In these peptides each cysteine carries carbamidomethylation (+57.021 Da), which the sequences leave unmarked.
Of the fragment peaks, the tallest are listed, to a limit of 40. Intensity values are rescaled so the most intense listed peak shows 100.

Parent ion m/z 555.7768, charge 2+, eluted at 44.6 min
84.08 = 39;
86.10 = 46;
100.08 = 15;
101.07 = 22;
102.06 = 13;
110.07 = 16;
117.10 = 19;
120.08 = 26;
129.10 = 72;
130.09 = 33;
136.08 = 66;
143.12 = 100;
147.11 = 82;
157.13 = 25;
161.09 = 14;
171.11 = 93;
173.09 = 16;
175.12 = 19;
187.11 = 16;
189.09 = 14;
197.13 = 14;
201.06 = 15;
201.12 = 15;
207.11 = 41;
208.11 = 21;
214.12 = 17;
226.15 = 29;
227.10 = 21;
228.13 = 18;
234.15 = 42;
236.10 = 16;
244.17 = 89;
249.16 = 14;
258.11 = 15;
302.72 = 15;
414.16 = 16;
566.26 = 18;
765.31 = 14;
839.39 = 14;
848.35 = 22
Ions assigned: 84.08 -> imm(K-NH3) | 129.10 -> y1-H2O | 130.09 -> y1-NH3 | 143.12 -> a2 | 147.11 -> y1 | 171.11 -> b2 | 234.15 -> y2 | 244.17 -> a3 | 566.26 -> y4 | 839.39 -> y7
ID: VATSSVNW[Dioxidation]SK
Match confidence: very likely
Modifications: dioxidation on W8
Elemental formula: C47H75N13O18
Monoisotopic mass: 1109.5353 Da
Precursor error: +3.4 ppm
Explained intensity: 48%
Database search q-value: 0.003
Precursor neutral mass: 1109.539 Da

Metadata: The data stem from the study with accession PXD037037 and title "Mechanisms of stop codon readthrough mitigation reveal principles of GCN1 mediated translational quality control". The study covers Caenorhabditis elegans and Homo sapiens. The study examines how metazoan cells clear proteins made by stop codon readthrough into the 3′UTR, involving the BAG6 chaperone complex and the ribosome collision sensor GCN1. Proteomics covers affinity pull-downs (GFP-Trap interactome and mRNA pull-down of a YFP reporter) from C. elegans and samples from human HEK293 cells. Digest: trypsin. Instrument and fragmentation method: Q Exactive HF, HCD.